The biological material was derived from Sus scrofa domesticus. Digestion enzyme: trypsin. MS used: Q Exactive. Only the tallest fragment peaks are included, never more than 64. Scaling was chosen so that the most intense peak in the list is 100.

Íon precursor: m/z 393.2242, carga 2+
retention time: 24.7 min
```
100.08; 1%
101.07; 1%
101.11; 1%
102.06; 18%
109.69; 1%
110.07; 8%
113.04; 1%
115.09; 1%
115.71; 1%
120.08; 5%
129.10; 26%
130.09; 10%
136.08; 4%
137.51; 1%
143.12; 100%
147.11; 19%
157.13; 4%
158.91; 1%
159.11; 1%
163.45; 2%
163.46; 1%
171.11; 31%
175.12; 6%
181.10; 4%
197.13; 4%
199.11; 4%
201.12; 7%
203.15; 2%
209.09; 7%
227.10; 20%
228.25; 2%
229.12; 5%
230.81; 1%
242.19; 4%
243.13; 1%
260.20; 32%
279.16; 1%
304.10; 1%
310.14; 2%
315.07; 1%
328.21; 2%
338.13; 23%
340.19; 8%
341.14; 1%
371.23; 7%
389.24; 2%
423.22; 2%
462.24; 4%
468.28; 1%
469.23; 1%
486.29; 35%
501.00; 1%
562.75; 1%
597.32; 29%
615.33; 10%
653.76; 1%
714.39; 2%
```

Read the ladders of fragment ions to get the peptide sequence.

Given a precursor m/z of 393.2242 and a charge of 2+, the neutral mass equals 784.434 Da.

y ions in order from the C-terminus, measured from water plus a proton (19.018):
y1 147.11: +128.09 = K
y2 260.20: +113.09 = L/I
y3 389.24: +129.04 = E
y4 486.29: +97.05 = P
y5 615.33: +129.04 = E
Delta mass, final y ion to intact peptide (MH+): 170.11 = maybe A + V, or G + L/I; order not shown

These singly charged ions give only part of the sequence: [170.11]EPELK. Each L may be isoleucine.

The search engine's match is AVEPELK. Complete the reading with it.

170.11 = AV (calculated 170.106)
The whole peptide comes to 784.433 Da, against 784.434 measured.

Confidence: 99%
Matched peaks: 101.11 -> imm(K), 102.06 -> imm(E), 129.10 -> y1-H2O, 130.09 -> y1-NH3, 143.12 -> a2, 147.11 -> y1, 171.11 -> b2, 199.11 -> int(EP-CO), 201.12 -> int(VE-CO), 209.09 -> int(EP-H2O), 227.10 -> int(EP), 229.12 -> int(VE), 242.19 -> y2-H2O, 243.13 -> int(EL), 260.20 -> y2, 340.19 -> int(PEL), 371.23 -> y3-H2O, 389.24 -> y3, 468.28 -> y4-H2O, 469.23 -> int(EPEL), 486.29 -> y4, 597.32 -> y5-H2O, 615.33 -> y5